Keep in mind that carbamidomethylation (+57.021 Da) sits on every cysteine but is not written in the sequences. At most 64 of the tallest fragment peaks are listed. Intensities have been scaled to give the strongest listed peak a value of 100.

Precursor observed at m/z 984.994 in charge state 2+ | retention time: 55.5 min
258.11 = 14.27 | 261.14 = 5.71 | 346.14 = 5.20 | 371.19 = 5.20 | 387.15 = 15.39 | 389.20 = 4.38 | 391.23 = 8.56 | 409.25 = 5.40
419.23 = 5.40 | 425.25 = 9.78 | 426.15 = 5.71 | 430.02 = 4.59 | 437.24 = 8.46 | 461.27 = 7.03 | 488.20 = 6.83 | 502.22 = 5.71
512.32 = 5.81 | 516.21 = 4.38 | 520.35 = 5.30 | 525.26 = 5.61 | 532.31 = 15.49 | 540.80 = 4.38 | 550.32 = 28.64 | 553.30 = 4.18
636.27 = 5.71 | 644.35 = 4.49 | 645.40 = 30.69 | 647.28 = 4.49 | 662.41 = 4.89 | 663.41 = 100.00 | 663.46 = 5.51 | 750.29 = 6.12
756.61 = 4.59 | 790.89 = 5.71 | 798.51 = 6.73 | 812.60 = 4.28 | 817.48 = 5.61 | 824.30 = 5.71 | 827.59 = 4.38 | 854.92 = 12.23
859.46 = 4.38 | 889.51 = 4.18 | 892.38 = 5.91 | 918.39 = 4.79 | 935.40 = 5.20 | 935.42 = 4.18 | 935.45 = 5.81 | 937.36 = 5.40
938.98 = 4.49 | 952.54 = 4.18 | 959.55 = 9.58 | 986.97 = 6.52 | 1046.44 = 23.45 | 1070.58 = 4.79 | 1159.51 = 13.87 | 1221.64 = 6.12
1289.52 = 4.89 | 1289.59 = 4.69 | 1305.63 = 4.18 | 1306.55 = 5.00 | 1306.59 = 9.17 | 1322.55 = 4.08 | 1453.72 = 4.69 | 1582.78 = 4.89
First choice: EPPILLPGAADFTEEQIE - near certain
Modifications: none; Formula: C89H137N19O31; Share of listed intensity explained: 50%; Protein's organism: Caulobacter vibrioides; Order taken from the database: E1-I4, P7-G8, D11-F12, I17-E18
Fragment assignments: 261.14 y2, 389.20 y3, 647.28 y5, 1306.59 y12, 437.24 b4, 550.32 b5, 663.41 b6, 817.48 b8, 959.55 b10, 1221.64 b12, 371.19 y3-18, 419.23 b4-18, 532.31 b5-18, 645.40 b6-18, 409.25 a4, 258.11 int EQ, 387.15 int EEQ, 488.20 int TEEQ

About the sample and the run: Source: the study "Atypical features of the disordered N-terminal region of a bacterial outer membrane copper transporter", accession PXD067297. Species: Caulobacter vibrioides NA1000. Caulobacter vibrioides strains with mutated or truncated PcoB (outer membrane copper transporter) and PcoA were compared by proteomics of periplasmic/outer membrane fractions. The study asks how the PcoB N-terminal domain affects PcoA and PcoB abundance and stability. Sample details: strain: NA1000; medium: PYE. Proteolytic enzyme: trypsin. Analysis was carried out on timsTOF Pro.